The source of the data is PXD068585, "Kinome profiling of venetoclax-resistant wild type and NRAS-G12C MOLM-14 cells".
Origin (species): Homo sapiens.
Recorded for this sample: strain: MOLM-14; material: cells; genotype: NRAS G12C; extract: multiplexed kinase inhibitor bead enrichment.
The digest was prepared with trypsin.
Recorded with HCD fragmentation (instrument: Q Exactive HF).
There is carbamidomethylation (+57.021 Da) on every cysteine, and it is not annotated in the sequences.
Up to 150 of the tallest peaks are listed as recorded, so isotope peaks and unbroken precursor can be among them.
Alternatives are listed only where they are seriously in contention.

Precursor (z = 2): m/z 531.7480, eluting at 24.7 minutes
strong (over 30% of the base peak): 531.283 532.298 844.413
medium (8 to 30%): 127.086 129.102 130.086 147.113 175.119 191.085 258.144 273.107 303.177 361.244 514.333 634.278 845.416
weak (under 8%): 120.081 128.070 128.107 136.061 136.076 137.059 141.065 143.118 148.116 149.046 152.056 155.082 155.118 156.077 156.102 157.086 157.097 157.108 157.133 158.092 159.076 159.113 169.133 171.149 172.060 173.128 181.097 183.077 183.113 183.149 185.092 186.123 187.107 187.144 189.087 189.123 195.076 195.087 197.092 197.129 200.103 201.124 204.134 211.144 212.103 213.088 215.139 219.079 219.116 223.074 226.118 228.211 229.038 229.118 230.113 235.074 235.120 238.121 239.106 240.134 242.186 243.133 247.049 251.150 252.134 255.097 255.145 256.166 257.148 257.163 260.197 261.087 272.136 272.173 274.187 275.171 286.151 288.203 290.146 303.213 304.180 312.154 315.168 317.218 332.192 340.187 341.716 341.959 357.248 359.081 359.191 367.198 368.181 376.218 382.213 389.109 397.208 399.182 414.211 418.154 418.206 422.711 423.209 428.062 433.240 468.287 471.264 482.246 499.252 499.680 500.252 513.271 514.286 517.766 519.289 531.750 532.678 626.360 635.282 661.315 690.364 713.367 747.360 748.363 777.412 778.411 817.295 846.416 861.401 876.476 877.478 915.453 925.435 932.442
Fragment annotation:
175.119	y1
303.177	y2
418.206	y3
634.278	y5
747.360	y6
844.413	y7
422.711	y7++
915.453	y8
219.079	b2
157.108	y1-H2O
158.092	y1-NH3
286.151	y2-NH3
155.082	b2-CH4SO
252.134	b3-CH4SO
191.085	a2
531.750	precursor++
304.180	y2 iso1
423.209	y7++ iso1
635.282	y5 iso1
748.363	y6 iso1
845.416	y7 iso1
846.416	y7 iso2
First choice: M[+15.9949]APLSEDQR
Confidence: near certain
Mods: oxidation on M1
Elemental formula: C42H71N13O17S
Theoretical neutral mass: 1061.4812 Da
Precursor mass error: +0.3 ppm
Share of listed intensity explained: 22%
Bonds covered: 7 of 8
Protein match: Importin-8 (IPO8, O15397)
Residues: 980-988
Residues whose order the peaks leave open: S5-E6